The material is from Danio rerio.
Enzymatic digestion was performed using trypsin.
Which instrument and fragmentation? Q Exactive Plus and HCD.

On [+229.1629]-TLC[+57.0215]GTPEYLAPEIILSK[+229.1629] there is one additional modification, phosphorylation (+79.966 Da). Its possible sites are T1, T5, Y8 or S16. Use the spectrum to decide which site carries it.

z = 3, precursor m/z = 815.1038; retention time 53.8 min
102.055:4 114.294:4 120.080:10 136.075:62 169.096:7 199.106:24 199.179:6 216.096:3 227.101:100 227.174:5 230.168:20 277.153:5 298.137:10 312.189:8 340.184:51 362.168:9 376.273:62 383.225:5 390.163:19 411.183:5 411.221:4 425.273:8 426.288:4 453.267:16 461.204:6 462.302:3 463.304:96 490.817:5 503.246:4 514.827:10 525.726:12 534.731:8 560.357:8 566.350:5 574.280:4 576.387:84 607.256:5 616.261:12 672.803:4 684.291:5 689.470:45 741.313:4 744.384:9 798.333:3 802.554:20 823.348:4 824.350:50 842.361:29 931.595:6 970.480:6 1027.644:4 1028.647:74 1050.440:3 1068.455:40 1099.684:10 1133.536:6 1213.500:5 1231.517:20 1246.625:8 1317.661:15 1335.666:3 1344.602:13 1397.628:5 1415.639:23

When tested against b1 at 411.183, b3 at 684.291 and b4 at 741.313, the placement at T1 holds and the placement at T5 does not. The ions b3 at 684.291, b5 at 842.361 and b7 at 1068.455 fit T1 and not Y8. Compatible with y2 at 463.304, y3 at 576.387 and y7 at 1028.647: T1. Not compatible: S16. Result: site T1, [+229.1629]-T[+79.9663]LC[+57.0215]GTPEYLAPEIILSK[+229.1629].

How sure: firm
Labelled peaks: 102.055 is immonium E | 136.075 is immonium Y | 169.096 is internal-AP | 199.106 is internal-TP | 199.179 is internal-II-CO | 227.101 is internal-PE | 227.174 is internal-II | 230.168 is cleaved tag | 277.153 is internal-YL | 298.137 is internal-APE | 340.184 is internal-PEI | 376.273 is y1 | 390.163 is internal-PEY | 411.183 is b1 | 411.221 is internal-LAPE | 426.288 is b2-H3PO4 | 453.267 is internal-PEII | 463.304 is y2 | 503.246 is internal-PEYL | 514.827 is y7^2 | 566.350 is internal-PEIIL | 574.280 is internal-PEYLA | 576.387 is y3 | 684.291 is b3 | 689.470 is y4 | 741.313 is b4 | 744.384 is b5-H3PO4 | 802.554 is y5 | 824.350 is b5-H2O | 842.361 is b5 | 931.595 is y6 | 970.480 is b7-H3PO4 | 1028.647 is y7 | 1050.440 is b7-H2O | 1068.455 is b7 | 1099.684 is y8 | 1133.536 is b8-H3PO4 | 1213.500 is b8-H2O | 1231.517 is b8 | 1246.625 is b9-H3PO4 | 1317.661 is b10-H3PO4 | 1344.602 is b9 | 1397.628 is b10-H2O | 1415.639 is b10